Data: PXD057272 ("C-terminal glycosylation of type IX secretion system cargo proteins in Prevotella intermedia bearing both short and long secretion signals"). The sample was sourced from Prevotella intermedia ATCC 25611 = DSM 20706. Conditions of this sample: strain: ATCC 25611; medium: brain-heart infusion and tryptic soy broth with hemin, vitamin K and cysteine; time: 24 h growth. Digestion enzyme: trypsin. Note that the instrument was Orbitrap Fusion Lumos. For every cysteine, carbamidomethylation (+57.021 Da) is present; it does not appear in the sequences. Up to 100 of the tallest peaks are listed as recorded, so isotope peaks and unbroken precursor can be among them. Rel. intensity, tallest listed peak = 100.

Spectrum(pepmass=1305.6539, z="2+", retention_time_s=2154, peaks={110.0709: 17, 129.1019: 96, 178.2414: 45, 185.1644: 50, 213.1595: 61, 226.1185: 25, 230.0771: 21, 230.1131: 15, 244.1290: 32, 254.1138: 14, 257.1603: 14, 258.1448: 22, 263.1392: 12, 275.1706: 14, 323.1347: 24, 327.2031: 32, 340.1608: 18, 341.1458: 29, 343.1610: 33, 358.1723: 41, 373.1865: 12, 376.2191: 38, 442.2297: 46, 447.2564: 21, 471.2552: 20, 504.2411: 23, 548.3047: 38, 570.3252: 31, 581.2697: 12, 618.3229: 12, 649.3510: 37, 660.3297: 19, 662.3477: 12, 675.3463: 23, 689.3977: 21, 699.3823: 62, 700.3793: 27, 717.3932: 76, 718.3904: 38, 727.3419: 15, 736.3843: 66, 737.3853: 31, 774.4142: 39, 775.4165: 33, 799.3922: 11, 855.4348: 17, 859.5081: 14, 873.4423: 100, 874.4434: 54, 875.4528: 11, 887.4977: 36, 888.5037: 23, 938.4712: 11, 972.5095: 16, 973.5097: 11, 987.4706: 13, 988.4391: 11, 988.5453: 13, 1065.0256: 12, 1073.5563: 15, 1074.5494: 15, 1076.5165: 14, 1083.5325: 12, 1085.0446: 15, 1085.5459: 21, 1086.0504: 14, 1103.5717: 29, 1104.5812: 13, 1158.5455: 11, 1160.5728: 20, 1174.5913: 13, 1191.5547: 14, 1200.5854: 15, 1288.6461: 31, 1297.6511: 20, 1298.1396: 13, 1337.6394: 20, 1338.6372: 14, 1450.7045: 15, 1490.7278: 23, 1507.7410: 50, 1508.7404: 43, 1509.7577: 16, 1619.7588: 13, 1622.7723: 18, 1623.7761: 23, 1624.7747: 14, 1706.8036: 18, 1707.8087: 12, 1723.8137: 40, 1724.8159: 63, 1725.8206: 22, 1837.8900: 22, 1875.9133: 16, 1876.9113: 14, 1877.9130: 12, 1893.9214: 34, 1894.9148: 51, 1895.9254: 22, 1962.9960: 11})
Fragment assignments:
275.1706 y2
376.2191 y3
447.2564 y4
548.3047 y5
649.3510 y6
736.3843 y7
873.4423 y8
972.5095 y9
1073.5563 y10
1337.6394 y12
1507.7410 y14
1622.7723 y15
1723.8137 y16
1893.9214 y18
1085.0446 y20^2
213.1595 b2
327.2031 b3
442.2297 b4
570.3252 b5
717.3932 b6
774.4142 b7
887.4977 b8
988.5453 b9
1103.5717 b10
129.1019 y1-H2O
257.1603 y2-H2O
258.1448 y2-NH3
855.4348 y8-H2O
1490.7278 y14-NH3
1706.8036 y16-NH3
1875.9133 y18-H2O
699.3823 b6-H2O
185.1644 a2
689.3977 a6
859.5081 a8
230.0771 internal-ND
230.1131 internal-TQ
244.1290 internal-DK
343.1610 internal-LND
358.1723 internal-NDK
471.2552 internal-LNDK
110.0709 imm(H)
700.3793 b6-H2O M+1
718.3904 b6 M+1
737.3853 y7 M+1
775.4165 b7 M+1
874.4434 y8 M+1
875.4528 y8 M+2
888.5037 b8 M+1
973.5097 y9 M+1
1085.5459 y20^2 M+1
1086.0504 y20^2 M+2
1104.5812 b10 M+1
1338.6372 y12 M+1
1508.7404 y14 M+1
1623.7761 y15 M+1
1624.7747 y15 M+2
1707.8087 y16-NH3 M+1
1724.8159 y16 M+1
1725.8206 y16 M+2
1876.9113 y18-H2O M+1
1877.9130 y18-H2O M+2
1894.9148 y18 M+1
1895.9254 y18 M+2
Best match: VLNDKFGITDGLM[Dioxidation]TTVHSTTATQK, 90%
Molecular formula: C111H184N30O40S
Monoisotopic mass: 2609.3007 Da
Share of listed intensity explained: 77%
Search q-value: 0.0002
Residues the ladder does not order: V1-L2, G11-L12, M13-T14, Q23-K24